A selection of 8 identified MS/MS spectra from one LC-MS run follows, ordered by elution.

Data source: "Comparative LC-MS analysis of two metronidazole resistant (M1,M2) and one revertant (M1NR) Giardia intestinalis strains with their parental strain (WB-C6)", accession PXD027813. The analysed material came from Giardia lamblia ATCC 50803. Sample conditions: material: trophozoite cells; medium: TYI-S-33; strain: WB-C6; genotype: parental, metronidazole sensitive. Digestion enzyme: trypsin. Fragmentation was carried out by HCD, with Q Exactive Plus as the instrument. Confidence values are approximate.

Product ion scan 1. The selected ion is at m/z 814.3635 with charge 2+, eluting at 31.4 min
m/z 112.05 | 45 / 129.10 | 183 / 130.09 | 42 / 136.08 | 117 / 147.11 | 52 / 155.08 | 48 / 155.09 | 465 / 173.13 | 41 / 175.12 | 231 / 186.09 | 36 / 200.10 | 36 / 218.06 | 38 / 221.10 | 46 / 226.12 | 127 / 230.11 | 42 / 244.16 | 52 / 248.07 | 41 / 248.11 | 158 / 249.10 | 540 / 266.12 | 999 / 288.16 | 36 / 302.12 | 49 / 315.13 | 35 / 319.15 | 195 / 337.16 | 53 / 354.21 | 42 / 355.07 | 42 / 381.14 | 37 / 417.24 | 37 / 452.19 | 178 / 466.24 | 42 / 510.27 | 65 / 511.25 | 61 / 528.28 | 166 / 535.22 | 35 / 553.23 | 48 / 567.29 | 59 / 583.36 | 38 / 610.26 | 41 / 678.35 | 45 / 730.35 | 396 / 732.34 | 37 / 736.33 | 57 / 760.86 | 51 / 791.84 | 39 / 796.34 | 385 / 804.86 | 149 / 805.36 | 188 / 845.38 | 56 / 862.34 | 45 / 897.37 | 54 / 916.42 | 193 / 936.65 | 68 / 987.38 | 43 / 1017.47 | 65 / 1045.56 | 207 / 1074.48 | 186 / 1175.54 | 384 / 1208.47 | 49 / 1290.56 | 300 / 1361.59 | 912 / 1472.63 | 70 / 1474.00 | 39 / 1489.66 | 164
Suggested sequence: HQADTGTADYTQYR via the M+1 peak
Conf.: firm
Other possibilities: none
What each peak is:
imm. Y	136.08
y1	175.12
int. QA	200.10
int. TQ	230.11
b2-18	248.11
b2-17	249.10
b2	266.12
int. QAD	315.13
b3-18	319.15
b3	337.16
b4	452.19
y3	466.24
b5-18	535.22
b5	553.23
y4	567.29
b6	610.26
y5	730.35
y13-18^2	736.33
precursor-18^2	804.86
precursor-17^2	805.36
y6	845.38
b9	897.37
y7	916.42
y8	1017.47
y9	1074.48
y10	1175.54
y11	1290.56
y12	1361.59
y13-17	1472.63
y13	1489.66

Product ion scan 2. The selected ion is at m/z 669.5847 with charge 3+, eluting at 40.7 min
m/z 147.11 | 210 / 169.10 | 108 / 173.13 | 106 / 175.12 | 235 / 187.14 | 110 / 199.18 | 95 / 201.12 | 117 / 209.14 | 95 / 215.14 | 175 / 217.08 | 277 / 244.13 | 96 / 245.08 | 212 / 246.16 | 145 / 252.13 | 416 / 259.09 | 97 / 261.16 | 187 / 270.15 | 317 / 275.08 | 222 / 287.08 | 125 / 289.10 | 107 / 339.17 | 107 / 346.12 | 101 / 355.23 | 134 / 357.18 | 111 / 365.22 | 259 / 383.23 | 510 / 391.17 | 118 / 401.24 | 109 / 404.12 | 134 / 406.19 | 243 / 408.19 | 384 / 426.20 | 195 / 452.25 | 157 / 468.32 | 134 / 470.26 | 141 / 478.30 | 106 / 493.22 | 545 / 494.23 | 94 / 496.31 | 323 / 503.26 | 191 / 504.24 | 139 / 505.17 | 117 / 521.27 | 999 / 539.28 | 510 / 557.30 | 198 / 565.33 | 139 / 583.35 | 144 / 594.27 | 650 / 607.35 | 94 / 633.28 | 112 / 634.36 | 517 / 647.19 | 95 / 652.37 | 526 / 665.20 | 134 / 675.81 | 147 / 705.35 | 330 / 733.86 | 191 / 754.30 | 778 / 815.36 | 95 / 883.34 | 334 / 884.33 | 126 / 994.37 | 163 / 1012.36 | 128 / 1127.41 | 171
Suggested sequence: NC(+57.02)ETC(+57.02)LTDEEC(+57.02)TSC(+57.02)AR via the M+1 peak
Conf.: firm
Other possibilities: none
What each peak is:
y1	175.12
y2	246.16
b2	275.08
int. TDE	346.12
b3	404.12
y3	406.19
y4	493.22
b4	505.17
y5	594.27
b5-18	647.19
b5	665.20
y6	754.30
y7	883.34
b8	994.37
y9	1127.41

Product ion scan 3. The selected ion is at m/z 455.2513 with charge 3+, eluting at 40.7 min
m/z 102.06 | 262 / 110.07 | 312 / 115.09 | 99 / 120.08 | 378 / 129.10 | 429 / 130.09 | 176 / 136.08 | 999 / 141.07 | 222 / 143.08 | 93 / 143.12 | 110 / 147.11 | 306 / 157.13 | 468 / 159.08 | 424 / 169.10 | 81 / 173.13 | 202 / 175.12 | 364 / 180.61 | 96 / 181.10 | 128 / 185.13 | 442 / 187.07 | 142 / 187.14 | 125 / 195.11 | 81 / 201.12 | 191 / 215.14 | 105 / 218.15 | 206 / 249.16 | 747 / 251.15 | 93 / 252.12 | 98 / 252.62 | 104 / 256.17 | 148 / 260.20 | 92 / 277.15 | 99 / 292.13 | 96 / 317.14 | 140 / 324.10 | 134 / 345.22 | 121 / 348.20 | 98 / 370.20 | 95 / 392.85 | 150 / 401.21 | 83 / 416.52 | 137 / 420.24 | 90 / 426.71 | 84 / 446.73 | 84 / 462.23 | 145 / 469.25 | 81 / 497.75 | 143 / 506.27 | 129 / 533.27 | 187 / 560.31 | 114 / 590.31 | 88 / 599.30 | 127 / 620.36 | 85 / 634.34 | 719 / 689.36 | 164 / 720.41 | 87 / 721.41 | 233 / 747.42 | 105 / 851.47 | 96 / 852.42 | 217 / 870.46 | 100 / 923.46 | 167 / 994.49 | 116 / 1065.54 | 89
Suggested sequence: IALAAAYEEQKR via the M+1 peak
Conf.: firm
Other possibilities: none
What each peak is:
imm. E	102.06
imm. Y	136.08
a2	157.13
y1	175.12
b2	185.13
int. ALA	256.17
y6^2	426.71
y7^2	462.23
y8^2	497.75
y9^2	533.27
y4	560.31
y5	689.36
y6	852.42
y7	923.46
y8	994.49
y9	1065.54

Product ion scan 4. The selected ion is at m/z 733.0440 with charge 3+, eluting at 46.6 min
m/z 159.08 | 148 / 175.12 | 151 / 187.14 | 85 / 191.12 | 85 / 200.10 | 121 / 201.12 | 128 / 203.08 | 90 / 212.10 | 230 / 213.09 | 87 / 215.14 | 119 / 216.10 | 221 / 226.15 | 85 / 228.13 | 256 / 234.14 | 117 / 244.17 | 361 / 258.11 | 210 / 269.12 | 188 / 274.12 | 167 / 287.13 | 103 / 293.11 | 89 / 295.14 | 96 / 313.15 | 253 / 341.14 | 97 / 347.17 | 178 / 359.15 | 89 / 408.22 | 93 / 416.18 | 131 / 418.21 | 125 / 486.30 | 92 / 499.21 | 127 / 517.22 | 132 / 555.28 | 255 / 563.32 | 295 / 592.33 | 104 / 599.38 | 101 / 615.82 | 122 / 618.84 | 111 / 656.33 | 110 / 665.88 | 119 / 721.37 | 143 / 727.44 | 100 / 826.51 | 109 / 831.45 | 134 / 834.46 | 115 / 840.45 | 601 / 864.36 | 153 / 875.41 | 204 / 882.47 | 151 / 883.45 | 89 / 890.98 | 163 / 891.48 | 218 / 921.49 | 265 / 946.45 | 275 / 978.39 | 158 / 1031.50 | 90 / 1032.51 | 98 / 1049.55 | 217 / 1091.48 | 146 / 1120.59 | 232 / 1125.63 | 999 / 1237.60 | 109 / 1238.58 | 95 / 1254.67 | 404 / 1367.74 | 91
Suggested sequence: ASQETPNTIEPSDVQINKPK via the M+1 peak
Conf.: firm
Other possibilities: none
What each peak is:
b2	159.08
int. TI-28	187.14
int. PN	212.10
int. TI	215.14
int. SQ	216.10
y2-18	226.15
int. VQ	228.13
y2	244.17
int. QE	258.11
b3-18	269.12
b3	287.13
int. TPN-18	295.14
int. TPN	313.15
int. QET-18	341.14
int. QET	359.15
b4	416.18
y4	486.30
b5-18	499.21
b5	517.22
int. PNTIE	555.28
y10^2	563.32
y5	599.38
y11-18^2	618.84
y6	727.44
y7	826.51
y15-18^2	831.45
y15^2	840.45
y16-17^2	882.47
y16^2	890.98
y16^2 iso1	891.48
y10	1125.63
y11	1254.67
y12	1367.74

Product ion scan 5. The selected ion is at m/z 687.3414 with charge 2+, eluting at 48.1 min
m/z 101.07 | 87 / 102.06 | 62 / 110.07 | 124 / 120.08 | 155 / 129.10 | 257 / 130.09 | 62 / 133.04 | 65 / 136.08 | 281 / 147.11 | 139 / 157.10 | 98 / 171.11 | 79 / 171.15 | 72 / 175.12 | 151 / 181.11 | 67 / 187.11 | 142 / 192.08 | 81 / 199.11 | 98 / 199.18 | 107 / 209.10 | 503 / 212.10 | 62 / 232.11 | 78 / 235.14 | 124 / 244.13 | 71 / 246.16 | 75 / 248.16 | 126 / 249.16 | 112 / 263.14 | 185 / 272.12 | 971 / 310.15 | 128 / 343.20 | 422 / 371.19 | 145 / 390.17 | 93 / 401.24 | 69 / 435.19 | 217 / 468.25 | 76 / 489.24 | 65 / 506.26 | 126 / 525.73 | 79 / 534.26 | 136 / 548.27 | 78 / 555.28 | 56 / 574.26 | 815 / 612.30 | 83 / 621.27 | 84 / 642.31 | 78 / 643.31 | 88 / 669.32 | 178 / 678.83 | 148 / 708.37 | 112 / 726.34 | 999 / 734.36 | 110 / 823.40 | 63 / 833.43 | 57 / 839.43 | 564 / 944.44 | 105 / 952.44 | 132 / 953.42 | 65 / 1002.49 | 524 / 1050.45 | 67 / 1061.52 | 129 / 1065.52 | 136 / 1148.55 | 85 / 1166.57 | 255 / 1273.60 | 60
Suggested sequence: VGDVYIGGGSGYTK via the M+1 peak
Conf.: firm
Other possibilities: none
What each peak is:
a2	129.10
y1-17	130.09
imm. Y	136.08
y1	147.11
b2	157.10
int. IG	171.11
int. VY-28	235.14
a3	244.13
y2	248.16
int. VY	263.14
b3	272.12
a4	343.20
b4	371.19
int. GDVY	435.19
y4	468.25
a5	506.26
b5	534.26
y5	555.28
y6	612.30
y7	669.32
y8	726.34
y9	839.43
b11-18	944.44
y10	1002.49
y13	1273.60

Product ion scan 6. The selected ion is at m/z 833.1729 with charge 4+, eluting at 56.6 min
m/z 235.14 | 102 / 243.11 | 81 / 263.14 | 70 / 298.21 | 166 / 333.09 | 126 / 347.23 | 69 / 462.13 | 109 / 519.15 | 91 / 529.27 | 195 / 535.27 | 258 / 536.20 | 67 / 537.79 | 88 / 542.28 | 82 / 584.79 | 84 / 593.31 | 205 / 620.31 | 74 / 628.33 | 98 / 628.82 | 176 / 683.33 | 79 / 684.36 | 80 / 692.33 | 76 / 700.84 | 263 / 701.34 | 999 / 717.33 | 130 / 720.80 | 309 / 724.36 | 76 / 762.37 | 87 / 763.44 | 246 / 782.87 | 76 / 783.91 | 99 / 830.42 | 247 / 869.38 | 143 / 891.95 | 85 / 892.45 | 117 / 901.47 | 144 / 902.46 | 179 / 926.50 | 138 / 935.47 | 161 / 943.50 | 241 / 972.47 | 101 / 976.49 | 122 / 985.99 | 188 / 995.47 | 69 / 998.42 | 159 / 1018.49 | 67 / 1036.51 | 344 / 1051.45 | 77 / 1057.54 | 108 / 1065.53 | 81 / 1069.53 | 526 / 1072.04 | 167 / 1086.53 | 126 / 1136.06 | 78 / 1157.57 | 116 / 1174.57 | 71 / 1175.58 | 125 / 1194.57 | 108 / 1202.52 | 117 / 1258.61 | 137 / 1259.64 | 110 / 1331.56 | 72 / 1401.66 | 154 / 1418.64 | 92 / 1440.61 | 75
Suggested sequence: AIHHEELLNQATTSSEAQGLKPPAVEADQSR via the M+2 peak
Conf.: good
Other possibilities: none
What each peak is:
b9^2	529.27
y10^2	535.27
b10-17^2	584.79
b10^2	593.31
b11-17^2	620.31
b11^2	628.82
y13^2	684.36
b6	717.33
y15^2	783.91
b7	830.42
y17^2	891.95
y17^2 iso1	892.45
y18^2	935.47
b8	943.50
y9	972.47
y19^2	985.99
y20^2	1036.51
b9	1057.54
y10	1069.53
y21^2	1072.04
y22^2	1136.06

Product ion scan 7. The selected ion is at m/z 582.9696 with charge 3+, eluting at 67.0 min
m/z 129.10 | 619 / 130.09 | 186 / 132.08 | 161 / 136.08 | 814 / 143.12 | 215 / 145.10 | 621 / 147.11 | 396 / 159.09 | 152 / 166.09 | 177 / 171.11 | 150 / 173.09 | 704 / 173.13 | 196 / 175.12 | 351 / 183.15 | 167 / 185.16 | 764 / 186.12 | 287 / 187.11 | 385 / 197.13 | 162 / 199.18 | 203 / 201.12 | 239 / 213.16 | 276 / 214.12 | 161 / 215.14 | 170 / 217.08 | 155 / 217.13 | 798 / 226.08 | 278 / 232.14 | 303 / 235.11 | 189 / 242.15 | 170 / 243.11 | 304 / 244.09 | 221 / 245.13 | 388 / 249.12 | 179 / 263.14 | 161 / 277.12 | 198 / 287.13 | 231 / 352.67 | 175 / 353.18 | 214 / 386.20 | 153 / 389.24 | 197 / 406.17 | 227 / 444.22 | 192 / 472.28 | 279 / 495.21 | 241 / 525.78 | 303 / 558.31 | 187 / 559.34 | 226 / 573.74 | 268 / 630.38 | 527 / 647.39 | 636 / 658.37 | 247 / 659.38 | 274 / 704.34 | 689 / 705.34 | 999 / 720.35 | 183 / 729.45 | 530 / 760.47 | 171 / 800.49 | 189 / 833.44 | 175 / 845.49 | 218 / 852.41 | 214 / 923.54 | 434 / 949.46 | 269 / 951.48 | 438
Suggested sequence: TANVSEENTAVAAVLEK via the M+1 peak
Conf.: firm
Other possibilities: none
What each peak is:
y1-18	129.10
y1-17	130.09
a2	145.10
y1	147.11
b2	173.09
b3	287.13
b4	386.20
y3	389.24
y5	559.34
y6	630.38
y7	729.45
y8	800.49

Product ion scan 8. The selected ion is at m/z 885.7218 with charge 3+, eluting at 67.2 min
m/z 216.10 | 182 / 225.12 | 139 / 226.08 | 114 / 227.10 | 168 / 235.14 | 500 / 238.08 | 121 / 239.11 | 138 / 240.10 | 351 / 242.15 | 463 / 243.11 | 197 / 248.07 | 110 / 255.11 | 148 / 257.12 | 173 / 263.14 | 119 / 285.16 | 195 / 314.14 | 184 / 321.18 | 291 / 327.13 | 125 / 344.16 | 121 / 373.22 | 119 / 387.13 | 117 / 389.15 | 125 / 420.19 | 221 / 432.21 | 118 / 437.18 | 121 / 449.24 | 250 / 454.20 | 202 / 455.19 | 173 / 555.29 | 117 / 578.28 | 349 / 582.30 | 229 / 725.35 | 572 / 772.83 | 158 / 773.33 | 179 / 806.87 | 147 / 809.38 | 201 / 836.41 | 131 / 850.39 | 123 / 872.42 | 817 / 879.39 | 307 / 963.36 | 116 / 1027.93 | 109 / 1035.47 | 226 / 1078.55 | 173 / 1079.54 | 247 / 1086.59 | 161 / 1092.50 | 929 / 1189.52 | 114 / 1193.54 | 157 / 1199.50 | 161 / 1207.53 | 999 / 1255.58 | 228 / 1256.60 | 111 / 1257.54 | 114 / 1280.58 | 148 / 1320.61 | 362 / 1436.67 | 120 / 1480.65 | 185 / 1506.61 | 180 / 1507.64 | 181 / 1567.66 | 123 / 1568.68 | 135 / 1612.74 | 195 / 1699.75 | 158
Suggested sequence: QQSQKPEC(+57.02)TSC(+57.02)LDGYFFEQSSK via the M+1 peak
Conf.: firm
Other possibilities: none
What each peak is:
int. QS	216.10
y4^2	225.12
int. PE	227.10
b2-18	239.11
b2-17	240.10
int. SC(+57.02)	248.07
b2	257.12
y3	321.18
b3-17	327.13
b3	344.16
int. PEC(+57.02)	387.13
int. C(+57.02)LD	389.15
y4-17	432.21
y4	449.24
b4-18	454.20
b4-17	455.19
y5	578.28
b5-18	582.30
y6	725.35
b13-18^2	772.83
b13-18^2 iso1	773.33
b7-17	809.38
y7	872.42
precursor-18^3	879.39
y17^2	1027.93
y8	1035.47
y9	1092.50
y10-18	1189.52
y10	1207.53
y11	1320.61
y12	1480.65
y13	1567.66